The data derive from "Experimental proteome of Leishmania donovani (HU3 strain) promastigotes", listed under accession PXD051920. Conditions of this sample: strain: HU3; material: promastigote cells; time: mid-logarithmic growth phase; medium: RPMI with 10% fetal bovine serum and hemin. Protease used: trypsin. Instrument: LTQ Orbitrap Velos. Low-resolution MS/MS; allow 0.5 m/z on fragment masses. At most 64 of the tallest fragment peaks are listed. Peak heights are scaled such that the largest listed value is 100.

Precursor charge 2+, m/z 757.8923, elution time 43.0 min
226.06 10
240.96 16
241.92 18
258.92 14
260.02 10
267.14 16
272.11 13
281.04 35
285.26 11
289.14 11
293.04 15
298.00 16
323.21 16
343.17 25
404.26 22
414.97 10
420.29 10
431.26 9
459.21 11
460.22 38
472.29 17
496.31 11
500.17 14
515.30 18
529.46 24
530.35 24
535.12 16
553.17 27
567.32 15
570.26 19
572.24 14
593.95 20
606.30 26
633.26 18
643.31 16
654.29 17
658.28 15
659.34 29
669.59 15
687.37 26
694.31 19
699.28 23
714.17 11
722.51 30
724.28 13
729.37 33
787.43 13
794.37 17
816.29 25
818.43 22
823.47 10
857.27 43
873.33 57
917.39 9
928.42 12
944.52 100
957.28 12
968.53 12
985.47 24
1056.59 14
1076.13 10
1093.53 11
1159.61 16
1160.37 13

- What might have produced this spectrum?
  - VAAGGSGAAGSAGAAAVNR (confidence 99%)

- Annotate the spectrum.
  b3 = 241.92; y2-NH3 = 272.11; b4-H2O = 281.04; y2 = 289.14; y4 = 459.21; a7 = 472.29; b7 = 500.17; y5 = 530.35; b8-H2O = 553.17; y7 = 658.28; b10 = 699.28; y8 = 729.37; y9 = 816.29; b12 = 857.27; y10 = 873.33; y11 = 944.52; b14 = 985.47; b15 = 1056.59; y14 = 1159.61

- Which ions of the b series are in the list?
  b3, b7, b10, b12, b14 and b15.

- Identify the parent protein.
  Transcription elongation factor-like protein (CGC21_37185, A0A3Q8IGU5), residues 110 to 128 (shared; other genes: 1).

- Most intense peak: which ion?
  Identity of m/z 944.52: y11 - the last 11 residues (AGSAGAAAVNR), charge 1+.